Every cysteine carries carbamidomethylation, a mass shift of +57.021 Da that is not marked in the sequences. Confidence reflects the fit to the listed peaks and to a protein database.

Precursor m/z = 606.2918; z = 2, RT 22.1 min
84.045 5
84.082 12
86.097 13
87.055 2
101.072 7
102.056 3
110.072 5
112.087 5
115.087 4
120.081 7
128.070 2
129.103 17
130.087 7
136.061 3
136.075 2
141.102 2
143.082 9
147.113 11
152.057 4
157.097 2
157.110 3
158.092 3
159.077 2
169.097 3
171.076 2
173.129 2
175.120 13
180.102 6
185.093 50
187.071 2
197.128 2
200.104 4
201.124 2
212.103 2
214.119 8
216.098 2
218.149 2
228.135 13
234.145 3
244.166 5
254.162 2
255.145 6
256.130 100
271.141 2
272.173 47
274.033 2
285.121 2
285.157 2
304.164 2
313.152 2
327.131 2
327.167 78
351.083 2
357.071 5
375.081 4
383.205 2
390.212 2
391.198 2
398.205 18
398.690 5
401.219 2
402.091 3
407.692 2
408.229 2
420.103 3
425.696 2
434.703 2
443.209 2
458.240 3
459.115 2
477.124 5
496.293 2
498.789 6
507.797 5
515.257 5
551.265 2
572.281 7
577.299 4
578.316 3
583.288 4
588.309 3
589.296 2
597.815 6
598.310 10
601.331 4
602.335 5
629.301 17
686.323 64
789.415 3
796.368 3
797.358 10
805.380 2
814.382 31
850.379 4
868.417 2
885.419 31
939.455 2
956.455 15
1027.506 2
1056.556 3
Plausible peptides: {"[Acetyl]-AAAAAQGGGGGEPR": "99%"}
Theoretical neutral mass: 1210.5691 Da
Share of listed intensity explained: 73%
Cleavages seen: 12 of 13
From protein: Mitogen-activated protein kinase 3 (MAPK3, P27361)
Protein positions: 2-15
Taxon: Homo sapiens
Neutral mass: 1210.569 Da
Order not fixed by the main ion series: A1-A2
Assigned peaks: b3 256.130; b4 327.167; y8 686.323; b2 185.093; y2 272.173; y9 814.382; y10 885.419; b5 398.205; y7 629.301; y11 956.455; a3 228.135; y1 175.120; y9-17 797.358; internal AA 143.082; internal AAA 214.119; y6 572.281; Imm-Q 101.072; y2-17 255.145; Imm-E-18 84.045; y5 515.257; Imm-R-17 112.087; y9-18^2 398.690; b7 583.288; internal AQ 200.104; internal AA-28 115.087; y4 458.240; y9-18 796.368; Imm-E 102.056; y1-17 158.092; y1-18 157.110; y3-18 383.205; internal AAQ 271.141; internal GE 187.071; y2-18 254.162; internal AAAA 285.157; a2 157.097; y3 401.219; y10^2 443.209; y10-17^2 434.703; internal GE-28 159.077; y9^2 407.692

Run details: Source organism: Homo sapiens. The sample: time: 1 h; method: label-free. Proteolytic enzyme: trypsin. Precursor fragmentation: HCD.